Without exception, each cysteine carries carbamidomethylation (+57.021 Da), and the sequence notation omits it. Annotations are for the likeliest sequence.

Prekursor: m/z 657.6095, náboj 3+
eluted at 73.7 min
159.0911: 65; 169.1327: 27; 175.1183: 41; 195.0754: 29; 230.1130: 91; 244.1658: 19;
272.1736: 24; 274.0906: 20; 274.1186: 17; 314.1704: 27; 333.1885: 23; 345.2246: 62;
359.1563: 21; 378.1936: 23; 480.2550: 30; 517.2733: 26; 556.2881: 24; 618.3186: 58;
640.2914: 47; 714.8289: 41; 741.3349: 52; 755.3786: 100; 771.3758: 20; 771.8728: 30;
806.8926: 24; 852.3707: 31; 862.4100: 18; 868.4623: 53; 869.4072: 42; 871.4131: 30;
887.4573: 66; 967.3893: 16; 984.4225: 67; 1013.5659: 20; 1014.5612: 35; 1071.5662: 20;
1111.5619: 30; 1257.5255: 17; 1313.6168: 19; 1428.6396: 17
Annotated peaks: y1 175.1183 | y3 333.1885 | y4 480.2550 | y5 640.2914 | y6 741.3349 | y7 869.4072 | y8 984.4225 | y10 1257.5255 | y7-NH3 852.3707 | y8-NH3 967.3893 | imm. W 159.0911
Sequence: ESEDGPVSWDQTCFSAR
ID confidence: secure
Could also be: -
PTMs: only the fixed ones; Chemical formula: C82H119N23O32S; Calculated monoisotopic mass: 1969.8112 Da; Bond coverage: 8 of 16; Protein match: Zinc transporter ZIP12 (SLC39A12, Q504Y0); Position in protein: 298-314; Organism: Homo sapiens

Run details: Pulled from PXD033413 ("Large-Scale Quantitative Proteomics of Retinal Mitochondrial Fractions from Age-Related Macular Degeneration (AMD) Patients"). Sample source (organism): Homo sapiens. Sample details: material: retinal pigment epithelium, organelle-enriched fraction; clinical group: early AMD (Minnesota Grading System stage 2). Peptides were produced with trypsin as the protease. Acquired on Orbitrap Fusion Lumos.